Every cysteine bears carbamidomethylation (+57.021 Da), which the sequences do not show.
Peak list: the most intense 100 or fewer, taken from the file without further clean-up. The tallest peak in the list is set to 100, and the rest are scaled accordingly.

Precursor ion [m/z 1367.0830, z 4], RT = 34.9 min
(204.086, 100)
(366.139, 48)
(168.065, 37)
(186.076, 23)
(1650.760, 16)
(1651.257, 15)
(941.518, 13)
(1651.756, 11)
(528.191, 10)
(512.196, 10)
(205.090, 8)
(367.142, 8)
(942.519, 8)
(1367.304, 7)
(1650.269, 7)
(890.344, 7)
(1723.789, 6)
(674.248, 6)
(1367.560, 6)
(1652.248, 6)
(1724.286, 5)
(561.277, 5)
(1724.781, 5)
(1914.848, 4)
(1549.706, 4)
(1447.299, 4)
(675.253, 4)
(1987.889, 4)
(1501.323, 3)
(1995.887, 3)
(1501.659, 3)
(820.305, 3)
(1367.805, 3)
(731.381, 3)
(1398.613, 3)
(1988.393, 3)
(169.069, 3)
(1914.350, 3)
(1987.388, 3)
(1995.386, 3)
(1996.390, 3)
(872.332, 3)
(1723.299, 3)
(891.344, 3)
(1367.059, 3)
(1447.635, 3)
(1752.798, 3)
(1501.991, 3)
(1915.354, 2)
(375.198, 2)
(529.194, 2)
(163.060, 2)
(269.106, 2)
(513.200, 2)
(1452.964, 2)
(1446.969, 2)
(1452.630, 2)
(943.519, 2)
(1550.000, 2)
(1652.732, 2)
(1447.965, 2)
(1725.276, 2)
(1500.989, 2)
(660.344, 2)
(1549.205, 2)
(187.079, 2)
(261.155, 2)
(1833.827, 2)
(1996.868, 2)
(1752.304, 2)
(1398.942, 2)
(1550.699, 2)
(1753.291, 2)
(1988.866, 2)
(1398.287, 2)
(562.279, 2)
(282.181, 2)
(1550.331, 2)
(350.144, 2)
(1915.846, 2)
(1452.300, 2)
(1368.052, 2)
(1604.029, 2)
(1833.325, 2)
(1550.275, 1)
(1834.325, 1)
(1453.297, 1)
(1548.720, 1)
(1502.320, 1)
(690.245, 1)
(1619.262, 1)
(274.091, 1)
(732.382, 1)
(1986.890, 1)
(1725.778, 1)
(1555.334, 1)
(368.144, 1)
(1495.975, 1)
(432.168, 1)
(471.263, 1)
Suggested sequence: MHYDQSQPPYYNVTAM[+15.9949]NVPIAVWNGGK plus an N-glycan near 2368 Da; its composition is open, taking the precursor as the M+1 isotope peak
Assignment confidence: very likely, 90%
Annotation: HexNAc-2H2O oxonium (168.065), HexNAc-2H2O oxonium isotope (169.069), HexNAc-H2O oxonium (186.076), HexNAc-H2O oxonium isotope (187.079), HexNAc oxonium (204.086), HexNAc oxonium isotope (205.090), y3 (261.155), b2 (269.106), NeuAc-H2O oxonium (274.091), internal PIA (282.181), HexHexNAc oxonium (366.139), HexHexNAc oxonium isotope (367.142), HexHexNAc oxonium 2nd isotope (368.144), y4 (375.198), b3 (432.168), y9++ (471.263), HexHexNAcFuc oxonium (512.196), HexHexNAcFuc oxonium isotope (513.200), Hex2HexNAc oxonium (528.191), Hex2HexNAc oxonium isotope (529.194), y5 (561.277), y5 isotope (562.279), y6 (660.344), y7 (731.381), y7 isotope (732.382), b7-H2O (872.332), b7 (890.344), b7 isotope (891.344), y9 (941.518), y9 isotope (942.519), y9 2nd isotope (943.519), Y0++ (1548.720), Y1++ (1650.269), Y1++ isotope (1650.760), Y1++ 2nd isotope (1651.257), Y1++ 3rd isotope (1651.756), Y1+Fuc++ (1723.299), Y1+Fuc++ isotope (1723.789), Y1+Fuc++ 2nd isotope (1724.286), Y1+Fuc++ 3rd isotope (1724.781)

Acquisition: Proteolytic enzyme: trypsin. Ion dissociation was performed by HCD.